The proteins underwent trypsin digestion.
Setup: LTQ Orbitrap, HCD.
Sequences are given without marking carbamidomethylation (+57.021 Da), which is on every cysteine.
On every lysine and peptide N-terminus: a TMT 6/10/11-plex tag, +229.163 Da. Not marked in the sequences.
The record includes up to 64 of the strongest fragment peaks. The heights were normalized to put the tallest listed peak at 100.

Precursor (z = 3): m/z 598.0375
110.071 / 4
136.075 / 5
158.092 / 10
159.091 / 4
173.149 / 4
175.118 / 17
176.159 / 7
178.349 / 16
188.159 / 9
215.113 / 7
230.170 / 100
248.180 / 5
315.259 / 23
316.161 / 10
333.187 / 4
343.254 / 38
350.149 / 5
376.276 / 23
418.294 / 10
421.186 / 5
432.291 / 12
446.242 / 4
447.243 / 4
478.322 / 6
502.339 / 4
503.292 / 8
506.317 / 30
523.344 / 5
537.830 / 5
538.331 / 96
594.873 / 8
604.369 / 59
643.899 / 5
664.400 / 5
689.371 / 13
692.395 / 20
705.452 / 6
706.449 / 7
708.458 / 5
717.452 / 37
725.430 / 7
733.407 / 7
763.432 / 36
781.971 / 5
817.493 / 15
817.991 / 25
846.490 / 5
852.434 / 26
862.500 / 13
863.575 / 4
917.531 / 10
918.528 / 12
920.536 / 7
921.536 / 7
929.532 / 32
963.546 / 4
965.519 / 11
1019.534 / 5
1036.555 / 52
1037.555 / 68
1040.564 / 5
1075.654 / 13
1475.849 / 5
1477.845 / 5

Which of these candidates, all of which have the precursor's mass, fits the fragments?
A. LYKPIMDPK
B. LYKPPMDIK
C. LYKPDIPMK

(C)
Matching b and y ions: 8 for A, 9 for B and 13 for C.

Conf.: secure, 99%
Assignments: 376.28 [y1], 604.37 [y3], 717.45 [y4], 929.53 [y6], 643.90 [y7(2+)], 725.43 [y8(2+)], 343.25 [b1], 506.32 [b2], 863.58 [b3], 432.29 [b3(2+)], 1075.65 [b5], 538.33 [b5(2+)], 594.87 [b6(2+)], 315.26 [a1], 478.32 [a2], 733.41 [int. YKPD], 136.08 [imm Y], 230.17 [whole tag]
Probably co-isolated: LYWAVTGR/2 at m/z 597.84, with 175.12 [y1], 333.19 [y3], 503.29 [y5], 689.37 [y6], 692.40 [b3], 763.43 [b4], 852.43 [y7], 862.50 [b5], 963.55 [b6]